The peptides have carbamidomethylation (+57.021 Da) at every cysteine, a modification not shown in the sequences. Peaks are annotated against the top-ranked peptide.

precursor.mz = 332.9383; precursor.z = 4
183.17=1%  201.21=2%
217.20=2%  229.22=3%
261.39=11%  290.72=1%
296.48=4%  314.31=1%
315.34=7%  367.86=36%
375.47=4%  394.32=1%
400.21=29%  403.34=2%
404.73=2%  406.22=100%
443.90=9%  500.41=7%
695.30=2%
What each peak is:
mz,ion
261.39,y4++
375.47,y6++
443.90,y7++
296.48,y7+++
500.41,y8++
367.86,y9+++
406.22,y10+++
229.22,b2+
404.73,b7++
400.21,y10-H2O+++
Hits:
1) IDTLHLDFAKR [near certain, 99%]
Modified residues: none | Molecular formula: C60H97N17O17 | Monoisotopic mass: 1327.7248 Da | Matched intensity: 92% | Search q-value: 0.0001 | Source protein: Alpha-actinin, sarcomeric (CGI_10003110, K1RH58) | Taxon: Magallana gigas | Residues whose order the peaks leave open: L6-D7, F8-R11

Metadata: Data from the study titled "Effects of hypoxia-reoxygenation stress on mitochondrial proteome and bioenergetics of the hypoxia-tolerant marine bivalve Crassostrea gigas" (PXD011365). Sample organism: Magallana gigas. Sample conditions: material: gill mitochondria; extract: phosphoprotein-enriched mitochondrial proteins. Protease for the digest: trypsin. MS2 resolution: low (0.5 m/z tolerance).